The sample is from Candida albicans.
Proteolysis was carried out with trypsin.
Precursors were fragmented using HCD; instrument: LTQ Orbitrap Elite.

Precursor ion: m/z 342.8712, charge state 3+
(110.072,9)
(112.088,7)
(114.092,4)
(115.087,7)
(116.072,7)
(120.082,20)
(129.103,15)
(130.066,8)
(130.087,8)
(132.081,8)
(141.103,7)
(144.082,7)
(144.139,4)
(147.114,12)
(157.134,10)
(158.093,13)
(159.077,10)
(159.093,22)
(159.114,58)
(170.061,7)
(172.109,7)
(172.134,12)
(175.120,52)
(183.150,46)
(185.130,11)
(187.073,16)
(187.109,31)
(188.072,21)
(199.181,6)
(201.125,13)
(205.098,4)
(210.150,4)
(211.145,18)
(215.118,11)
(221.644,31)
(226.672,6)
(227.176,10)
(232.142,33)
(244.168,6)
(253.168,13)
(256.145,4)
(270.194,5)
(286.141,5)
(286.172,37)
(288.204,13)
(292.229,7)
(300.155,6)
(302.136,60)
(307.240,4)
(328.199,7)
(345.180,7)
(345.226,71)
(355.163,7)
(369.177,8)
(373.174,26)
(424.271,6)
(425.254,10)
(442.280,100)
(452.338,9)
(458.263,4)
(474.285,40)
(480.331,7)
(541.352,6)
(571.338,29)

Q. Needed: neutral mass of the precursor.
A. From (m/z − 1.00728) × 3 we get 1025.592 Da.

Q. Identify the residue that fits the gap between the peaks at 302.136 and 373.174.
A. Between the peaks lies a gap of 71.038, matching alanine (A), for which the residue mass is 71.037.

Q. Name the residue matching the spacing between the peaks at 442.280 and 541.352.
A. The peaks are 99.072 apart, matching valine (V) with residue mass 99.068.

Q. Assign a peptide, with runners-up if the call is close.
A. SVDALVPIGR (prob. 0.99)

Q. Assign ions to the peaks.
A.
m/z 112.088: imm. R-NH3
m/z 157.134: int. AL-CO
m/z 158.093: y1-NH3
m/z 159.077: int. DA-CO
m/z 159.114: a2
m/z 175.120: y1
m/z 183.150: int. PI-CO
m/z 185.130: int. AL
m/z 187.073: int. DA
m/z 187.109: b2
m/z 211.145: int. PI
m/z 215.118: y2-NH3
m/z 221.644: y4²⁺
m/z 232.142: y2
m/z 286.141: int. VDA
m/z 300.155: int. DAL
m/z 302.136: b3
m/z 328.199: y3-NH3
m/z 345.180: a4
m/z 345.226: y3
m/z 355.163: b4-H2O
m/z 373.174: b4
m/z 424.271: y4-H2O
m/z 425.254: y4-NH3
m/z 442.280: y4
m/z 541.352: y5